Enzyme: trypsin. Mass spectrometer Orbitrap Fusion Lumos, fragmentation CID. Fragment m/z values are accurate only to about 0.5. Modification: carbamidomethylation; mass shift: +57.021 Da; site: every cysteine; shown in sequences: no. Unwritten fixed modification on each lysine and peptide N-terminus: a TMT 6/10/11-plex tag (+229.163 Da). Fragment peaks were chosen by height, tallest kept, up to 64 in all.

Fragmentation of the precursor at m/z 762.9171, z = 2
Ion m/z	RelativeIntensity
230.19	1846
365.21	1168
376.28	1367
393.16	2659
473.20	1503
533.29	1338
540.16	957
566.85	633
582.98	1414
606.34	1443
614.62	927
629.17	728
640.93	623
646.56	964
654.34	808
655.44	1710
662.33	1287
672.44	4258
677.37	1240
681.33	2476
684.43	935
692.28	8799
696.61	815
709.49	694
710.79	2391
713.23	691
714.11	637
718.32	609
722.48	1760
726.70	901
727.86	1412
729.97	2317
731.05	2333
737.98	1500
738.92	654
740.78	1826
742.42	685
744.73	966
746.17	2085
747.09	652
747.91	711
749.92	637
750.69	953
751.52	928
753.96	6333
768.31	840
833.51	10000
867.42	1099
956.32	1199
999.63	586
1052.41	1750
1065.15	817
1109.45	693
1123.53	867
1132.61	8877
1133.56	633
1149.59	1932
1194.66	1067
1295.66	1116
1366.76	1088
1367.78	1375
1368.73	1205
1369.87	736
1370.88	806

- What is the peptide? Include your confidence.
    YPSDGVATEK	0.98

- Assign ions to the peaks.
  y6 833.51 | y9 1132.61 | b4 692.28 | precursor-H2O²⁺ 753.96 | b1 393.16 | b9 1149.59 | y3 606.34 | y1 376.28 | y4 677.37 | a1 365.21 | y9²⁺ 566.85 | y9 isotope 1133.56

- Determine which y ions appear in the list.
  y1, y3, y4, y6 and y9.

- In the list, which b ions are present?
  b1, b4 and b9.

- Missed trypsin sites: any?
  It has none.